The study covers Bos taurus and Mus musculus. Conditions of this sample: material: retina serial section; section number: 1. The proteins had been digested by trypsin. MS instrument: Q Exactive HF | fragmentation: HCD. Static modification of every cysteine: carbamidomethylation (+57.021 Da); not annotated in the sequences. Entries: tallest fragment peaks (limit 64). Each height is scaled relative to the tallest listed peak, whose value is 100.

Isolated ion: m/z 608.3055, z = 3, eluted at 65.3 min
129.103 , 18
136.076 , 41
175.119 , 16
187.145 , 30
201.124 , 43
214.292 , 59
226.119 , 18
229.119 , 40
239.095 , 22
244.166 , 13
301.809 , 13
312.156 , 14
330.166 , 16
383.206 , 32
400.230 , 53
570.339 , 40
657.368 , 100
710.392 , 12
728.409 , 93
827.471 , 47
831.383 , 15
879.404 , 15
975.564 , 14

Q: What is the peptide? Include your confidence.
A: VETIGDAYM[+15.9949]VASGLPQR
Reliability: confident

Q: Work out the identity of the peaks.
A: {"136.08": "imm. Y", "175.12": "y(1)", "201.12": "a(2)", "226.12": "internal-PQ", "229.12": "b(2)", "312.16": "b(3)-H2O", "330.17": "b(3)", "383.21": "y(3)-NH3", "400.23": "y(3)", "570.34": "y(5)", "657.37": "y(6)", "710.39": "y(7)-H2O", "728.41": "y(7)", "827.47": "y(8)", "831.38": "b(8)-H2O"}

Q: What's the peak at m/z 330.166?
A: The ion b(3) accounts for m/z 330.166: the first 3 residues (VET), charge 1+.

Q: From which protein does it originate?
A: Retinal guanylyl cyclase 1 (GUCY2D, P55203, Bos taurus), residues 929 to 945 (not unique: other genes encoding it, 1).

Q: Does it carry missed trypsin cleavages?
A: The peptide contains none.

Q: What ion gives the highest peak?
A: m/z 657.368: y(6), the last 6 residues (SGLPQR), charge 1+.